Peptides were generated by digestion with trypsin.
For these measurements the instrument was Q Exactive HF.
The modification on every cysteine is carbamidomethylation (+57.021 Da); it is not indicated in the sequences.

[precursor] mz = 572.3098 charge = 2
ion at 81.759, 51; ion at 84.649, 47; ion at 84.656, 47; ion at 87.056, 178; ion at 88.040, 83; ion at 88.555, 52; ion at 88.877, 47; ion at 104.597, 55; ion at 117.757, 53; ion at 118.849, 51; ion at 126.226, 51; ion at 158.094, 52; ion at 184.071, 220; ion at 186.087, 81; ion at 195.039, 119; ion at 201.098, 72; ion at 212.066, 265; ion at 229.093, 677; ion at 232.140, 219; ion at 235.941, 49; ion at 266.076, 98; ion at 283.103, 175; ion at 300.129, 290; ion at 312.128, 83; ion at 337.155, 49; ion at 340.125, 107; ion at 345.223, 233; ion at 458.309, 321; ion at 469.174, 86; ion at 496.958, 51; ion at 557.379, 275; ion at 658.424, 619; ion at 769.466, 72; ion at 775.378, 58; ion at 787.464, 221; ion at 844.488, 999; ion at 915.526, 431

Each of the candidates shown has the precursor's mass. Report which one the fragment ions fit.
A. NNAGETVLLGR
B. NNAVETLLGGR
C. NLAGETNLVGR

A - NNAGETVLLGR. The b and y ion matches total 10 for A, 5 for B and 1 for C.

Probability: 0.99
Marked peaks: y(2) at 232.140 | y(3) at 345.223 | y(4) at 458.309 | y(5) at 557.379 | y(6) at 658.424 | y(7) at 787.464 | y(8) at 844.488 | y(9) at 915.526 | b(2) at 229.093 | b(3) at 300.129 | y(1)-NH3 at 158.094 | b(2)-NH3 at 212.066 | b(3)-NH3 at 283.103 | b(4)-NH3 at 340.125 | b(5)-NH3 at 469.174 | a(1) at 87.056 | a(2) at 201.098 | internal-NA at 186.087